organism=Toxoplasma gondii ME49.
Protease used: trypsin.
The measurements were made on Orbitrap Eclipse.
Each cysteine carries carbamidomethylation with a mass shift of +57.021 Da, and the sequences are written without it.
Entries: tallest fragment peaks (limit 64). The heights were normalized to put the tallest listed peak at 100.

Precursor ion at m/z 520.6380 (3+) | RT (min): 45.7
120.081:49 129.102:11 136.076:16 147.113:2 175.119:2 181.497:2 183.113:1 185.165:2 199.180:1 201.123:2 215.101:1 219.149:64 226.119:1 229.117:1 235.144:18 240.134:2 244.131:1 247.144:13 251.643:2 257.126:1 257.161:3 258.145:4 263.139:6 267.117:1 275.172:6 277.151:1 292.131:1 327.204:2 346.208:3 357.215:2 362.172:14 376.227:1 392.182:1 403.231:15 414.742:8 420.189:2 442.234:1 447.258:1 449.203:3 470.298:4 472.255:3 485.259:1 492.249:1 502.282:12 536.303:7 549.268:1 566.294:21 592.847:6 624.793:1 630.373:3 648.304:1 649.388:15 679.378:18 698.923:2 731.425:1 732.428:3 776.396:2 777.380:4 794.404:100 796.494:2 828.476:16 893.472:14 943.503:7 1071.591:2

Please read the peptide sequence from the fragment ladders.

Neutral mass 1558.892 Da (precursor m/z 520.6380, 3+).

y series (read from the C-terminus; start 19.018, water plus a proton):
y1 175.119: +156.101 = R
y ion 502.282: +327.163 = a gap (residues unknown)
y ion 630.373: +128.091 = K
y ion 731.425: +101.052 = T
y ion 828.476: +97.051 = P
y ion 943.503: +115.027 = D
y ion 1071.591: +128.088 = K
Beyond the last y ion, up to the whole peptide (MH+): 488.31 = a gap (residues unknown)

Beginning at a proton (1.007), read the b ions from the N-terminus:
b2 263.139: +262.132 = possibly V + Y (order not shown)
b3 376.227: +113.088 = L/I
b ion 732.428: +356.201 = a gap (residues unknown)

b 376.227 plus y 1071.591 differs from the neutral mass plus two protons by 113.09 = L/I

Result: [262.132]LLKDPTK[327.163]R, incomplete where a mass is shown. Leu and Ile weigh the same, so both are written L.

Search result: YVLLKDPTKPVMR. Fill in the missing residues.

262.132: YV, 262.132 by calculation
327.163: PVM, 327.162 by calculation
Total: 1558.891 Da calculated, 1558.892 Da from the precursor.

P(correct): 99%
Peak labels: imm. Y at 136.076 | y(1) at 175.119 | a(2) at 235.144 | y(4) 2+ at 251.643 | b(2) at 263.139 | internal PTK at 327.204 | internal LKD at 357.215 | b(3) at 376.227 | y(7) 2+ at 414.742 | internal KDPT at 442.234 | internal LLKD at 470.298 | y(8) 2+ at 472.255 | y(4)-NH3 at 485.259 | y(4) at 502.282 | y(9) 2+ at 536.303 | y(10) 2+ at 592.847 | y(5) at 630.373 | y(11) 2+ at 649.388 | y(12) 2+ at 698.923 | y(6) at 731.425 | b(6) at 732.428 | y(7) at 828.476 | y(8) at 943.503 | y(9) at 1071.591